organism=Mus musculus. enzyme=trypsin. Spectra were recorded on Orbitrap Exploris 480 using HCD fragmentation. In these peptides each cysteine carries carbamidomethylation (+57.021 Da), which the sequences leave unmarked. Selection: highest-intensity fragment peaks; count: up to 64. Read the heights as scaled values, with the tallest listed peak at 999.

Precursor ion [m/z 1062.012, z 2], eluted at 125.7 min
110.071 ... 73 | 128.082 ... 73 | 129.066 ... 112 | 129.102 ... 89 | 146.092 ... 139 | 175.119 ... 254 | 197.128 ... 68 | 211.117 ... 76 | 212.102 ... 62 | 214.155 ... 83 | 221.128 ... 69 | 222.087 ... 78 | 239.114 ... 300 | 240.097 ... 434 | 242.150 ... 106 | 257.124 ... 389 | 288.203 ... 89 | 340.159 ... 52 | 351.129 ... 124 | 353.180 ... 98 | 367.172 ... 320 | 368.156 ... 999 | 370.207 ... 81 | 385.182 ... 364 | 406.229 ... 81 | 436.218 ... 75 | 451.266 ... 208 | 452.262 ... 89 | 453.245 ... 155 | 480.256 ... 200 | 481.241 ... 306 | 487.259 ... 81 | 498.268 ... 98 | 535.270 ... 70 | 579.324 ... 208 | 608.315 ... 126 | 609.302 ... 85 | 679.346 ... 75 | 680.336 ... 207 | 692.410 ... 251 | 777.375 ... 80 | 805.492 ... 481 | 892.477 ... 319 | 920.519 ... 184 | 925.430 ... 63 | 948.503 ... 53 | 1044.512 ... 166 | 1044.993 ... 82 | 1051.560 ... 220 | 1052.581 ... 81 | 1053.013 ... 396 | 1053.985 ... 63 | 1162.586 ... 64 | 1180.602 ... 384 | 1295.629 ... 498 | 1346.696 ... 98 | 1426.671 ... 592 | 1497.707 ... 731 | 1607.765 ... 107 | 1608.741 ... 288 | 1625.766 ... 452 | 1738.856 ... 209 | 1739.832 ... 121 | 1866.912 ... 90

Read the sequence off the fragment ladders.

Converting the precursor at m/z 1062.012 (2+) to neutral mass gives 2122.009 Da.

For the y series, read from the C-terminus and start from water plus a proton (19.018):
y1 175.119: +156.101 = R
y2 288.203: +113.084 = L/I
y3 451.266: +163.063 = Y
y4 579.324: +128.058 = Q
y5 692.410: +113.086 = L/I
y6 805.492: +113.082 = L/I
y7 920.519: +115.027 = D
y8 1051.560: +131.041 = M
y9 1180.602: +129.042 = E
y10 1295.629: +115.027 = D
y11 1426.671: +131.042 = M
y12 1497.707: +71.036 = A
y13 1625.766: +128.059 = Q
y14 1738.856: +113.090 = L/I
y15 1866.912: +128.056 = Q
From the last y ion to the whole peptide (MH+): 256.10 = a gap consistent with Q + Q

With a proton (1.007) as the starting point, the b ladder from the N-terminus reads:
b2 257.124: +256.117 = a gap consistent with Q + Q
b3 385.182: +128.058 = Q
b4 498.268: +113.086 = L/I

These steps get as far as {256.117}QLQAMDEMDLLQYLR, leaving the gaps open. Any L could be I.

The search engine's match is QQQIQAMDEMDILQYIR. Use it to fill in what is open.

QQ weighs 256.117, for the gap of 256.117.
Calculated mass 2122.019 Da; observed 2122.009 Da.

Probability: 99%
Peak identities: y(1) (175.119) | int. QI-CO (214.155) | b(2)-H2O (239.114) | b(2)-NH3 (240.097) | int. QI (242.150) | b(2) (257.124) | y(2) (288.203) | b(3)-H2O (367.172) | b(3)-NH3 (368.156) | int. QQI (370.207) | b(3) (385.182) | y(3) (451.266) | b(4)-H2O (480.256) | b(4)-NH3 (481.241) | b(4) (498.268) | y(4) (579.324) | b(5)-H2O (608.315) | b(5)-NH3 (609.302) | b(6)-H2O (679.346) | b(6)-NH3 (680.336) | y(5) (692.410) | y(6) (805.492) | y(7) (920.519) | y(8) (1051.560) | precursor-H2O++ (1053.013) | y(9)-H2O (1162.586) | y(9) (1180.602) | y(10) (1295.629) | y(11) (1426.671) | y(12) (1497.707) | y(13)-H2O (1607.765) | y(13)-NH3 (1608.741) | y(13) (1625.766) | y(14) (1738.856) | y(15) (1866.912)